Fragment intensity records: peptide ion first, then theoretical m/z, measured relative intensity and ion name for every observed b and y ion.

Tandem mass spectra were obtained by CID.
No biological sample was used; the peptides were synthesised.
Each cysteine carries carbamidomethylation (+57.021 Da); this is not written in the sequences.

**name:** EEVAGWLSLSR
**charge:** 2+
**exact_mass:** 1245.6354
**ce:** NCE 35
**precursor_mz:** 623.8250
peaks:
259.092=6% [b(2)]
262.151=9% [y(2)]
358.161=7% [b(3)]
375.235=15% [y(3)]
381.219=1% [y(6)²⁺]
429.198=6% [b(4)]
445.248=5% [y(8)²⁺]
462.267=54% [y(4)]
486.219=3% [b(5)]
494.782=10% [y(9)²⁺]
559.304=2% [y(10)²⁺]
575.351=100% [y(5)]
672.299=13% [b(6)]
761.430=17% [y(6)]
785.383=13% [b(7)]
818.452=48% [y(7)]
872.415=5% [b(8)]
889.489=34% [y(8)]
985.499=5% [b(9)]
988.557=14% [y(9)]
1072.531=3% [b(10)]

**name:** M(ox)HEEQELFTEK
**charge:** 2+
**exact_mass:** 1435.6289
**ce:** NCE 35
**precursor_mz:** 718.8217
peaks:
276.155=5% [y(2)]
285.102=29% [b(2)]
377.203=26% [y(3)]
414.144=19% [b(3)]
524.271=27% [y(4)]
543.187=13% [b(4)]
581.248=3% [b(9)²⁺]
637.356=24% [y(5)]
645.304=22% [y(10)²⁺]
671.245=9% [b(5)]
766.398=14% [y(6)]
800.288=16% [b(6)]
894.457=23% [y(7)]
913.372=29% [b(7)]
1023.499=54% [y(8)]
1060.440=32% [b(8)]
1152.542=100% [y(9)]
1161.488=8% [b(9)]
1289.601=7% [y(10)]
1290.531=13% [b(10)]

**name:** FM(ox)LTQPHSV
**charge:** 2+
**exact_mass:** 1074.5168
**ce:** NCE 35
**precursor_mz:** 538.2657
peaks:
205.118=2% [y(2)]
284.148=1% [y(5)²⁺]
295.111=45% [b(2)]
342.177=6% [y(3)]
408.195=26% [b(3)]
436.210=9% [b(7)²⁺]
439.230=76% [y(4)]
464.731=10% [y(8)²⁺]
479.726=25% [b(8)²⁺]
509.243=18% [b(4)]
567.289=16% [y(5)]
637.301=33% [b(5)]
668.336=41% [y(6)]
734.354=1% [b(6)]
781.420=100% [y(7)]
871.413=4% [b(7)]
928.456=2% [y(8)]